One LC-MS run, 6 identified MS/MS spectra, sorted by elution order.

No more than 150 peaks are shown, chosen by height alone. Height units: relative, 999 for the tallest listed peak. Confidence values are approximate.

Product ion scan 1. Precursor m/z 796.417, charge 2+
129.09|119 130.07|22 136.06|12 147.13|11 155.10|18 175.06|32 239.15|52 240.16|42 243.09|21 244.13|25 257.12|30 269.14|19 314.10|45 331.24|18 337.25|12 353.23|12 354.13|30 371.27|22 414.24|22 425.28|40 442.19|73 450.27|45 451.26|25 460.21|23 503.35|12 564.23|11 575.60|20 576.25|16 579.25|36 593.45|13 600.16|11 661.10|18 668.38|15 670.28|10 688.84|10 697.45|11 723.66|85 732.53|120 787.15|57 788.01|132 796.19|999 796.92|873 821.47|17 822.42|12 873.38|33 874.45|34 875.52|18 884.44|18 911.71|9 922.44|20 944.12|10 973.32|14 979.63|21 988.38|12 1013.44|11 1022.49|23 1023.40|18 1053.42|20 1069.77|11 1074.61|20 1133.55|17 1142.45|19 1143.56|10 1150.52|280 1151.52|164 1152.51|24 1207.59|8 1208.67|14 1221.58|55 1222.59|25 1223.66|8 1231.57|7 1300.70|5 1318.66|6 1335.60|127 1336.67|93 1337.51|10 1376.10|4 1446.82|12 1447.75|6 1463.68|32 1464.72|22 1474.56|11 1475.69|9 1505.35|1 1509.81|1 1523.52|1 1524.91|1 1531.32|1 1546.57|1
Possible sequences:
1. KQNAPMTLEEFRK, almost certain, 99%
Modifications: none; Cleavages seen: 11 of 12
Peak identities: 147.13: y1, 450.27: y3, 579.25: y4, 821.47: y6, 922.44: y7, 1053.42: y8, 1150.52: y9, 1221.58: y10, 1335.60: y11, 668.38: y11(2+), 1463.68: y12, 732.53: y12(2+), 257.12: b2, 371.27: b3, 442.19: b4, 670.28: b6, 884.44: b8, 1013.44: b9, 1142.45: b10, 129.09: y1-H2O, 1133.55: y9-NH3, 1318.66: y11-NH3, 239.15: b2-H2O, 353.23: b3-H2O, 354.13: b3-NH3, 425.28: b4-NH3, 414.24: a4, 723.66: b12(2+) or y12-H2O(2+), 787.15: precursor-H2O(2+), 822.42: y6+i, 1143.56: b10+i, 1151.52: y9+i, 1222.59: y10+i, 1336.67: y11+i, 1464.72: y12+i

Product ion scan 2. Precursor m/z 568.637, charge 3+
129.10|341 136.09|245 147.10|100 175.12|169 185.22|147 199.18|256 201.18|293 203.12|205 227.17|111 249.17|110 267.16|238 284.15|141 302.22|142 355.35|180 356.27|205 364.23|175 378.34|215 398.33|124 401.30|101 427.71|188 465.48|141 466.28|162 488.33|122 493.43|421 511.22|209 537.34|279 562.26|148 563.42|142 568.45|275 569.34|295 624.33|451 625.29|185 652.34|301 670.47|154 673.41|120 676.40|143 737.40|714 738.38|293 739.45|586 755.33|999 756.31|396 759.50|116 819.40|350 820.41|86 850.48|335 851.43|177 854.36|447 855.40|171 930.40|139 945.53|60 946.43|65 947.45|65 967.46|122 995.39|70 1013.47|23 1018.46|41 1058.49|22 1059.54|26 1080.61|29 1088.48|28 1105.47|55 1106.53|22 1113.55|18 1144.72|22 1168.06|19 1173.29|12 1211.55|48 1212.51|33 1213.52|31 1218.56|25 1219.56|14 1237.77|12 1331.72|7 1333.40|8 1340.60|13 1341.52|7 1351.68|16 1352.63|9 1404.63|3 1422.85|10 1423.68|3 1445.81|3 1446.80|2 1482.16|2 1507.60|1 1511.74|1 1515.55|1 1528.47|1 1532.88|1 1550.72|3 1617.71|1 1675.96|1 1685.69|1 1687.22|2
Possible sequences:
1. LLHEMILVCDAYRK, highly likely, 90%
Peak identities: 147.10: y1, 466.28: y3, 537.34: y4, 652.34: y5, 755.33: y6, 378.34: y6(2+), 854.36: y7, 427.71: y7(2+), 967.46: y8, 1080.61: y9, 1211.55: y10, 739.45: y12(2+), 227.17: b2, 364.23: b3, 624.33: b5, 737.40: b6, 850.48: b7, 129.10: y1-H2O, 199.18: a2, 493.43: y12(3+) or b4, 136.09: imm(Y), 625.29: b5+i, 738.38: b6+i, 756.31: y6+i, 851.43: b7+i, 855.40: y7+i, 1212.51: y10+i

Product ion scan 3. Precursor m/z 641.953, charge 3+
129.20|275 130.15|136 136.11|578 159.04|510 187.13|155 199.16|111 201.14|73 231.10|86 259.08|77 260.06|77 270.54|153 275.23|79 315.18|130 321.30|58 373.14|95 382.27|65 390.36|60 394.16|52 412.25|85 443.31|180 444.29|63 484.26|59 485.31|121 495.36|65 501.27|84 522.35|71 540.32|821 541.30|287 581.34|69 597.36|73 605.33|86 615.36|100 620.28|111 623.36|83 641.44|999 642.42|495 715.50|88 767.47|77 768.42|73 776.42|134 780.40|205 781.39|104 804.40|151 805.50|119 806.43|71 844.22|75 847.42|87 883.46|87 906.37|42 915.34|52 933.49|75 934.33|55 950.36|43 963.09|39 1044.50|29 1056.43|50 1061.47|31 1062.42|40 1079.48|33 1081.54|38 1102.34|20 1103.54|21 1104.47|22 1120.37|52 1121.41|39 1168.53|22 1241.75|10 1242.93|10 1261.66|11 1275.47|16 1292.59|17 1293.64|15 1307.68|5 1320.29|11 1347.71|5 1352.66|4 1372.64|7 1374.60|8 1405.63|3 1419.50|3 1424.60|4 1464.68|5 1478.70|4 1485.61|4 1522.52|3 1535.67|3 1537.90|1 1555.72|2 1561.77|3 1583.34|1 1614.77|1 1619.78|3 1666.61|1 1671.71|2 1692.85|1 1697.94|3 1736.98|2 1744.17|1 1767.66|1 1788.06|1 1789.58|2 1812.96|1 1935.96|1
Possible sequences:
1. DAWQMTEEEYTPPAGAK, almost certain, 99%
Modifications: none; Cleavages seen: 11 of 16
Peak identities: 275.23: y3, 443.31: y5, 540.32: y6, 270.54: y6(2+), 321.30: y7(2+), 804.40: y8, 933.49: y9, 1062.42: y10, 1292.59: y12, 776.42: y14(2+), 187.13: b2, 373.14: b3, 501.27: b4, 1120.37: b9, 129.20: y1-H2O, 201.14: y2-NH3, 522.35: y6-H2O, 623.36: y7-H2O, 1044.50: y10-H2O, 767.47: y14-H2O(2+), 484.26: b4-NH3, 136.11: imm(Y), 159.04: imm(W), 444.29: y5+i, 541.30: y6+i, 934.33: y9+i, 1121.41: b9+i, 1293.64: y12+i

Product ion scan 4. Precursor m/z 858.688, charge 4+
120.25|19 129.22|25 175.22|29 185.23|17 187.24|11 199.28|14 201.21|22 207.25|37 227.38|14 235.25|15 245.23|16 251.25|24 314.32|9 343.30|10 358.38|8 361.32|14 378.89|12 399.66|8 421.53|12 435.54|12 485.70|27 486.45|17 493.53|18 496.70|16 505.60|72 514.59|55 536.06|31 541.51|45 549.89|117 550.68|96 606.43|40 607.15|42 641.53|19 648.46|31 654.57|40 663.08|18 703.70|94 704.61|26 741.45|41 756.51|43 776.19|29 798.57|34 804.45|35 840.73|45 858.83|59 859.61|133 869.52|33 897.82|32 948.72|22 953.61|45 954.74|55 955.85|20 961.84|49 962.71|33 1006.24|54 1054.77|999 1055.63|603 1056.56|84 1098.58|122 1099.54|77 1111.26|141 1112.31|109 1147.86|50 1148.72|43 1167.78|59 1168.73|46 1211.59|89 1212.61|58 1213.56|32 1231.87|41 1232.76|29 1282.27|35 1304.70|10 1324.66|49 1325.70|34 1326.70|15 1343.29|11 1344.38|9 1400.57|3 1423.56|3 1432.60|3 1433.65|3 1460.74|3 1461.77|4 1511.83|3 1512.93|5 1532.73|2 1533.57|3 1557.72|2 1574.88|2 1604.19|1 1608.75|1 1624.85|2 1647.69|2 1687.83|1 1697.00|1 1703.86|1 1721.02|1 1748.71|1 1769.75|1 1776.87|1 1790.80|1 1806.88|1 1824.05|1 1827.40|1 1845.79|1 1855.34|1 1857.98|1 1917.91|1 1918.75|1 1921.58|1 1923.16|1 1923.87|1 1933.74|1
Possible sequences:
1. NIRENEITGALLPCLDESRFENLGVSSLGER, highly likely, 90%
Peak identities: 175.22: y1, 648.46: y6, 804.45: y8, 840.73: y15(2+), 897.82: y16(2+), 954.74: y17(2+), 1006.24: y18(2+), 1054.77: y19(2+), 1111.26: y20(2+), 1167.78: y21(2+), 1231.87: y23(2+), 1282.27: y24(2+), 756.51: b6, 869.52: b7, 485.70: b8(2+), 1098.58: b10, 549.89: b10(2+), 1211.59: b11, 606.43: b11(2+), 1324.66: b12, 703.70: y19(3+) or b19-NH3(3+), 1099.54: b10+i, 1212.61: b11+i, 1325.70: b12+i

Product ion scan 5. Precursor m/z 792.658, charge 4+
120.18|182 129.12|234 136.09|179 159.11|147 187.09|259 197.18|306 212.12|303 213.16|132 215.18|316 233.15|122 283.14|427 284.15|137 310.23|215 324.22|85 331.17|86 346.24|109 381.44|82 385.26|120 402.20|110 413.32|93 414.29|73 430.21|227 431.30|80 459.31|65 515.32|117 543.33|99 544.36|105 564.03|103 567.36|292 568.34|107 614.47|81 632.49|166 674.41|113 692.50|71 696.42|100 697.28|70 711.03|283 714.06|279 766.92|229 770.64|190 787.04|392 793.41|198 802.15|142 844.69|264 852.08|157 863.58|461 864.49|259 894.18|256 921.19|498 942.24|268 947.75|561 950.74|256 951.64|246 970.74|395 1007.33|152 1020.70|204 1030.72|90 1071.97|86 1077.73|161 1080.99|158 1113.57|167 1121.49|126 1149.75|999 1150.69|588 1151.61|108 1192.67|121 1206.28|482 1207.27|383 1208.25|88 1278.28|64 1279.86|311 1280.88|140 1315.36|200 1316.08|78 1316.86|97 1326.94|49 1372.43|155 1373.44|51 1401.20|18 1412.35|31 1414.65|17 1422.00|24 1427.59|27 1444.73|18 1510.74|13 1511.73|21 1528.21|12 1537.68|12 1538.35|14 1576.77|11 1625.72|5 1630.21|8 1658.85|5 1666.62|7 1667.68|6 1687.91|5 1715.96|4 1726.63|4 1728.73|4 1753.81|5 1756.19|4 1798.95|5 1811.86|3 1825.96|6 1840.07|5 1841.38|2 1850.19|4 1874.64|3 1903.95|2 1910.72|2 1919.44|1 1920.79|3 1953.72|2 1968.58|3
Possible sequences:
1. ITIPNAFLGSDVVDWLYHHVEGFPERR, almost certain, 99%
Modifications: none; Cleavages seen: 18 of 26
Peak identities: 331.17: y2, 381.44: y6(2+), 564.03: y9(2+), 632.49: y10(2+), 714.06: y11(2+), 770.64: y12(2+), 863.58: y13(2+), 921.19: y14(2+), 614.47: y14(3+), 970.74: y15(2+), 1077.73: y17(2+), 1121.49: y18(2+), 1149.75: y19(2+), 766.92: y19(3+), 1206.28: y20(2+), 1279.86: y21(2+), 1315.36: y22(2+), 1372.43: y23(2+), 947.75: y24(3+), 215.18: b2, 197.18: b2-H2O, 310.23: b3-H2O, 1080.99: b19-H2O(2+), 187.09: a2, 120.18: imm(F), 136.09: imm(Y), 159.11: imm(W)

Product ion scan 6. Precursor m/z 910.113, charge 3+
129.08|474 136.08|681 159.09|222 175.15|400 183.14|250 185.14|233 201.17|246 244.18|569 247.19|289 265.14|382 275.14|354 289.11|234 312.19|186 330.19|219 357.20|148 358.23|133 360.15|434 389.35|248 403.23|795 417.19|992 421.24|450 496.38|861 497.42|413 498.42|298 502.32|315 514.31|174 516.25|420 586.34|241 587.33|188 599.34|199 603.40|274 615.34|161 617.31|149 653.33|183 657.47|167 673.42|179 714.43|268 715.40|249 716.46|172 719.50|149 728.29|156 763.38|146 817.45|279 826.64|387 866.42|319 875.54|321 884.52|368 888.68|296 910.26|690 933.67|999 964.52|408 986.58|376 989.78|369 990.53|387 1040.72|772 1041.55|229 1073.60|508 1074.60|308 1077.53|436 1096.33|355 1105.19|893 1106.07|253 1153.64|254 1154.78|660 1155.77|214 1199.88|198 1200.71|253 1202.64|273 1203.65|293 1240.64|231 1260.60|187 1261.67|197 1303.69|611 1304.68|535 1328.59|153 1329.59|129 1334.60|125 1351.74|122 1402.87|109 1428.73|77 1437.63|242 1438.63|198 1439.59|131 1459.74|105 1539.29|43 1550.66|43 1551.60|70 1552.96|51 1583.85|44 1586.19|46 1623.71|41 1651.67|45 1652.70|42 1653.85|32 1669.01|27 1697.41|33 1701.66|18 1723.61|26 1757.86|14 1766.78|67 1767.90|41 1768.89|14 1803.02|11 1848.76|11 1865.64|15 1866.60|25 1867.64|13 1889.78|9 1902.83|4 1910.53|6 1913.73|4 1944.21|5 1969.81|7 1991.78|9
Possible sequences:
1. EYQVETIVDTLCTNMLSDKEQLR, highly likely, 90%
Peak identities: 175.15: y1, 673.42: y5, 875.54: y7, 1334.60: y11, 1437.63: y12, 719.50: y12(2+), 1550.66: y13, 1651.67: y14, 826.64: y14(2+), 1766.78: y15, 933.67: y16(2+), 989.78: y17(2+), 1040.72: y18(2+), 1105.19: y19(2+), 1154.78: y20(2+), 421.24: b3, 1077.53: b9, 817.45: y14-H2O(2+), 275.14: b2-H2O, 403.23: b3-H2O, 502.32: b4-H2O, 265.14: a2, 136.08: imm(Y), 1438.63: y12+i, 1652.70: y14+i, 1767.90: y15+i

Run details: Organism(s): Homo sapiens. Recorded for this sample: strain: HEK; material: cell lysate; extract: GFP-Trap immunoprecipitation, on-bead trypsin/LysC digest; time: 2 days after transfection. Digestion was done with trypsin. Data were collected with HCD fragmentation on Orbitrap Fusion. Fragments were measured at unit resolution, so match them within 0.5 m/z.